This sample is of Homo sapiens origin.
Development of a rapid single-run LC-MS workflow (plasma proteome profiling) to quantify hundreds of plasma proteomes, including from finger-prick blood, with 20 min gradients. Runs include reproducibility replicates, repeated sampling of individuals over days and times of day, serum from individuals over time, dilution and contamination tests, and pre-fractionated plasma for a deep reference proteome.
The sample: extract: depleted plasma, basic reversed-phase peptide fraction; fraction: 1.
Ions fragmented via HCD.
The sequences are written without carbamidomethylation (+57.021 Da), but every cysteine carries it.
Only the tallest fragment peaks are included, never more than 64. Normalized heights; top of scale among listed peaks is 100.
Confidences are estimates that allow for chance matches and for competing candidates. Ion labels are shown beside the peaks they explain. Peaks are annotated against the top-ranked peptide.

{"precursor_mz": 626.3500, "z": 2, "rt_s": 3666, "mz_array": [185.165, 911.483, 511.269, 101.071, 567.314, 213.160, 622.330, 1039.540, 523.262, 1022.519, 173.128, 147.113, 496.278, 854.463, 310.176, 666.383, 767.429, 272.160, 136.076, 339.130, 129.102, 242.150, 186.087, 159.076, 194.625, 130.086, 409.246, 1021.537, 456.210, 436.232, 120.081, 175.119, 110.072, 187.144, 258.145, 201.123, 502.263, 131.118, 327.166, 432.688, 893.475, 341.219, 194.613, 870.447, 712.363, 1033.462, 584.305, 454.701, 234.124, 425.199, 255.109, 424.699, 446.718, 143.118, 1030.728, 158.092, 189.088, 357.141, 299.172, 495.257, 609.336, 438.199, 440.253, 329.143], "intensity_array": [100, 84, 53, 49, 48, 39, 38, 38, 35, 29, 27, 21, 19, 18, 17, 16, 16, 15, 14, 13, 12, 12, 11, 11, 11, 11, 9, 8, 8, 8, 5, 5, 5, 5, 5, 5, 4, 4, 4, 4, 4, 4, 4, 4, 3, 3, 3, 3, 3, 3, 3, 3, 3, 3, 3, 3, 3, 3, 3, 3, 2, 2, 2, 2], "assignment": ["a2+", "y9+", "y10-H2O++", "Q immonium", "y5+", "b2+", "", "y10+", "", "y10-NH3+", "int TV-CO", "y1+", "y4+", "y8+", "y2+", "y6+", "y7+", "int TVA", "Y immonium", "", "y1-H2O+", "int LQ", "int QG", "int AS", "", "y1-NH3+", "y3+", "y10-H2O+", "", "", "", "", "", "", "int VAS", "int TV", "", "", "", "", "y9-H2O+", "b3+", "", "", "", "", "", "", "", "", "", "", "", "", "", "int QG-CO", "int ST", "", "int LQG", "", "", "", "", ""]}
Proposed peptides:
1. VLQGSTVASVYK, near certain
Modified residues: none
Chemical formula: C56H94N14O18
Calculated mass: 1250.6871 Da
Order not shown by the fragments: V1-L2